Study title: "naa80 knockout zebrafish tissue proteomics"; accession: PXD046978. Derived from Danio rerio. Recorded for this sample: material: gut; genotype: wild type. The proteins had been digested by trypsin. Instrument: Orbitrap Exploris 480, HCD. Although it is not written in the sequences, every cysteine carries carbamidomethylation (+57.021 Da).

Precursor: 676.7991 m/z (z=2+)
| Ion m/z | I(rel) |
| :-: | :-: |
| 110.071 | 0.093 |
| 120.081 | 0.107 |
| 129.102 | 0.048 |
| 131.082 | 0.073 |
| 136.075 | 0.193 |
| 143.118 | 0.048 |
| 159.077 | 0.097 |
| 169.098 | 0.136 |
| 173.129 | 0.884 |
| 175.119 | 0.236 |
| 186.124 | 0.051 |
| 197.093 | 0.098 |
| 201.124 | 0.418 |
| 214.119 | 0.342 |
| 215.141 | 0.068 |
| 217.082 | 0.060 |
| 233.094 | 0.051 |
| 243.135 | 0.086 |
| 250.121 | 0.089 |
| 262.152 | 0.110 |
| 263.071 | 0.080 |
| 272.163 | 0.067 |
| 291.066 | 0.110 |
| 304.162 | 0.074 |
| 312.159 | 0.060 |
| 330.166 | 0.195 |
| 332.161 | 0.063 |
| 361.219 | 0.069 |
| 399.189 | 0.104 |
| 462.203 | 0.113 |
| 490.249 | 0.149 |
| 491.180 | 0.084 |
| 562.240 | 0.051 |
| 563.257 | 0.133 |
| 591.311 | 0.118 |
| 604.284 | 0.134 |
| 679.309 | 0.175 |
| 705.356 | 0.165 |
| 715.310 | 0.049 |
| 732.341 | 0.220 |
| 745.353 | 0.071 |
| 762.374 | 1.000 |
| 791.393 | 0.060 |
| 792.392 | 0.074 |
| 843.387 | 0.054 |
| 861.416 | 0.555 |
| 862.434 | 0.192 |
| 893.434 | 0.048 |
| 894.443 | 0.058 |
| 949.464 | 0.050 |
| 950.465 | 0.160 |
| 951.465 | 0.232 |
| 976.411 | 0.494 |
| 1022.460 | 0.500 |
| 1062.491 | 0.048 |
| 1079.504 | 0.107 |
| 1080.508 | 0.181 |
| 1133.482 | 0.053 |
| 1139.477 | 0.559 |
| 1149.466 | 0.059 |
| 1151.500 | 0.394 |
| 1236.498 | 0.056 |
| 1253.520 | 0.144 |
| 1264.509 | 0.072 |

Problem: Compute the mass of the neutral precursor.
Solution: First m/z − 1.00728, then × 2: 1351.584 Da.

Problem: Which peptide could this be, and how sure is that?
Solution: VNYDEQNWER [0.99]

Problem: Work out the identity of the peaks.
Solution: y8 = 1139.477, y7 = 976.411, b2 = 214.119, y1 = 175.119, y5 = 732.341, Imm-Y = 136.075, y9 = 1253.520, y4 = 604.284, b2-17 = 197.093, y2 = 304.162, y9-17 = 1236.498, a2 = 186.124, y5-17 = 715.310

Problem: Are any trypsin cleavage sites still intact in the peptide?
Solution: Count: 0.

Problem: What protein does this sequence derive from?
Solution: Aminopeptidase (anpepb.1, A4FUN4), residues 630 to 639.

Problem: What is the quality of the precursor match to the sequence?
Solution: Using the theoretical m/z of 676.7969, one obtains an error of +3.2 ppm.

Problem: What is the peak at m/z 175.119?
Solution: m/z 175.119 = y1; the last residue (R), charge 1+.